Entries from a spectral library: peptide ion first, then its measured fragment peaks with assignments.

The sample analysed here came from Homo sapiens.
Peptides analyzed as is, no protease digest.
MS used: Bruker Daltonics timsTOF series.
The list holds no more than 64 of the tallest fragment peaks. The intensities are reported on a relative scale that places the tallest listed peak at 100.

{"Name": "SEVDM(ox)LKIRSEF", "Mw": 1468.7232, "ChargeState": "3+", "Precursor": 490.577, "peaks": [[362.13, 3, "internal VDM(ox)"], [400.64, 1], [410.65, 2], [451.77, 2], [459.17, 2], [468.90, 3], [479.77, 3], [488.79, 1], [494.26, 2], [504.26, 7], [512.79, 2], [522.24, 2], [535.78, 3, "b9-H2O^2"], [538.26, 9, "y4"], [545.80, 16], [553.34, 2], [555.30, 4], [559.27, 2], [562.28, 2], [578.29, 3], [586.82, 4], [595.83, 7], [600.81, 3], [614.36, 4], [646.28, 2], [650.84, 3], [651.34, 26, "y5"], [659.85, 4], [677.32, 2], [682.84, 11, "y11-H2O^2"], [683.34, 2, "y11-NH3^2"], [717.38, 2], [726.38, 2], [761.42, 2, "y6-H2O"], [779.43, 25, "y6"], [875.48, 2], [887.44, 2], [892.52, 11, "y7"], [894.53, 4], [902.51, 2], [975.54, 10, "y8-CH4SO"], [996.57, 3], [1039.55, 18, "y8"], [1072.57, 1], [1088.54, 5], [1090.56, 1], [1091.59, 5], [1106.58, 6], [1119.56, 5], [1136.58, 10], [1154.57, 32, "y9"], [1167.68, 3], [1189.65, 39, "y10-CH4SO"], [1217.61, 7], [1235.63, 4, "y10-H2O"], [1253.64, 100, "y10"], [1319.68, 2], [1341.65, 3], [1382.69, 23, "y11"], [1386.69, 5], [1398.69, 2], [1405.67, 2], [1432.73, 7], [1521.37, 2]]}
Chance of being right: 99%

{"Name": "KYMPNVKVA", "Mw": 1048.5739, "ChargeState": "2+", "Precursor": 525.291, "peaks": [[311.17, 13, "internal PNV"], [343.14, 5, "internal MPN"], [371.20, 6, "y7-NH3^2"], [402.71, 6], [405.19, 8, "b3-H2O"], [417.22, 8], [423.21, 17, "b3"], [439.26, 24, "internal PNVK"], [442.20, 16, "internal MPNV"], [474.22, 5], [504.23, 20], [520.33, 7], [538.33, 12, "internal PNVKV"], [570.30, 6], [572.30, 5], [574.26, 7], [590.30, 8], [605.27, 8], [607.86, 5], [617.27, 9, "b5-NH3"], [618.29, 100], [620.28, 17], [627.38, 52, "y6"], [634.29, 19, "b5"], [651.36, 13], [669.37, 12], [672.34, 12], [689.37, 65], [705.37, 18, "a6"], [707.38, 7], [715.35, 5, "b6-H2O"], [716.34, 12, "b6-NH3"], [717.36, 55], [720.37, 6], [733.36, 68, "b6"], [739.39, 11], [750.39, 8], [751.39, 15], [758.42, 39, "y7"], [770.40, 5], [772.41, 11], [776.40, 11], [786.38, 35], [804.40, 51], [811.35, 14], [814.42, 8], [826.42, 7], [832.43, 23], [861.46, 34, "b7"], [890.44, 7], [901.41, 11], [903.44, 19], [918.43, 15], [919.42, 52], [921.46, 40, "y8"], [943.51, 10, "b8-NH3"], [959.52, 10], [961.54, 20], [985.45, 5], [1004.51, 7], [1031.54, 23], [1049.56, 94], [1219.71, 9], [1458.89, 6]]}
Chance of being right: 99%

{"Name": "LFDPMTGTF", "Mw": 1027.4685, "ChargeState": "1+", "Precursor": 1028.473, "peaks": [[229.09, 4], [330.14, 9, "internal PMT"], [344.13, 3], [376.17, 3], [387.16, 4, "internal PMTG"], [397.20, 4], [399.11, 3], [407.19, 5, "y4-H2O"], [414.20, 5], [425.20, 16, "y4"], [432.19, 9], [445.17, 6, "internal DPMT"], [448.20, 4], [460.21, 7], [461.21, 4], [467.26, 3], [470.20, 5], [473.23, 12, "b4"], [478.23, 3], [488.21, 14, "internal PMTGT"], [491.19, 5, "internal FDPM"], [497.23, 5], [499.21, 5], [502.20, 3], [519.25, 4], [528.27, 8], [537.25, 3], [540.24, 4], [547.23, 7], [557.25, 5], [559.24, 3], [574.23, 7], [583.25, 3], [584.28, 7], [602.23, 3], [603.24, 15], [604.27, 26, "b5"], [605.26, 3], [607.25, 4], [615.27, 5], [617.28, 13], [635.28, 37, "y6-H2O"], [650.28, 3], [653.29, 100, "y6"], [674.29, 3], [677.31, 5], [687.31, 7, "b6-H2O"], [693.27, 4], [705.32, 34, "b6"], [716.33, 11], [733.32, 3], [735.30, 3], [744.33, 7, "b7-H2O"], [750.31, 19, "y7-H2O"], [762.35, 22, "b7"], [768.32, 27, "y7"], [770.32, 3], [801.36, 4], [817.37, 4], [845.38, 15, "b8-H2O"], [863.39, 36, "b8"], [926.37, 3], [993.44, 10], [1010.46, 13, "parent-H2O"]]}
Chance of being right: 99%

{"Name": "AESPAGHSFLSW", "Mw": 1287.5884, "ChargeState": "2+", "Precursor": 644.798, "peaks": [[292.12, 28], [400.17, 13], [405.16, 10], [434.20, 18], [450.21, 9, "internal PAGHS"], [464.23, 25], [531.25, 9], [535.75, 13, "y10-H2O^2"], [542.27, 11], [580.59, 9], [597.26, 20], [626.79, 9], [633.27, 9], [650.28, 16, "b7"], [667.30, 11], [684.30, 20], [698.26, 10], [700.33, 11], [710.36, 29], [719.31, 9, "b8-H2O"], [738.32, 18], [750.35, 26], [769.39, 16], [779.38, 27], [797.39, 47], [803.43, 13], [816.36, 13], [830.38, 25], [833.39, 21, "y7"], [848.40, 12], [856.39, 29, "a9"], [866.40, 59], [868.43, 9], [874.47, 18], [884.39, 58, "b9"], [885.42, 13], [895.44, 11], [904.44, 22, "y8"], [927.43, 47], [933.49, 12], [943.48, 9], [952.47, 30], [969.48, 43, "a10"], [979.35, 10], [983.47, 19, "y9-H2O"], [988.51, 16], [997.47, 100, "b10"], [998.42, 15], [1001.48, 63, "y9"], [1016.47, 80], [1023.43, 11], [1038.47, 9], [1057.51, 10], [1066.49, 45, "b11-H2O"], [1084.50, 55, "b11"], [1088.52, 68, "y10"], [1090.51, 9], [1093.54, 13], [1219.55, 29], [1270.57, 11], [1271.57, 14], [1277.63, 13], [1287.63, 22], [2174.16, 10]]}
Chance of being right: 99%